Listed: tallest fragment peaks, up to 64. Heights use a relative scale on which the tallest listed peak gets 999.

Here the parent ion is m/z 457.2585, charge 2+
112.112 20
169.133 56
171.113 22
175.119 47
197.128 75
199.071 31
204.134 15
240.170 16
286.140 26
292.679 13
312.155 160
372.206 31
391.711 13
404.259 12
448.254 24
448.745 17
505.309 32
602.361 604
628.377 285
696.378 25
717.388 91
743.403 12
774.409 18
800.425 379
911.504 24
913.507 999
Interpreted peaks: 112.112 [a1], 169.133 [a2], 175.119 [y1], 197.128 [b2], 292.679 [y5-H2O++], 312.155 [b3], 404.259 [y3], 448.254 [precursor-H2O++], 448.745 [precursor-NH3++], 505.309 [y4], 602.361 [y5], 717.388 [y6], 774.409 [y7], 913.507 [precursor]
Peptide candidates:
  (+26.02)-LGDPTTKR	70%

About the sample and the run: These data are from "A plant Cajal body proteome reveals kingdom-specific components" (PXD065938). Taxon: Nicotiana benthamiana. Conditions of this sample: material: leaf nuclear fractions and isolated Cajal bodies; extract: fluorescence-activated sorted nuclei and particles, crosslink reversed; method: label-free, Orbitrap Exploris 480, top20 HCD; pooled peak list. The protein sample was treated with trypsin for digestion. Note that fragments of known charge are reported as if singly charged.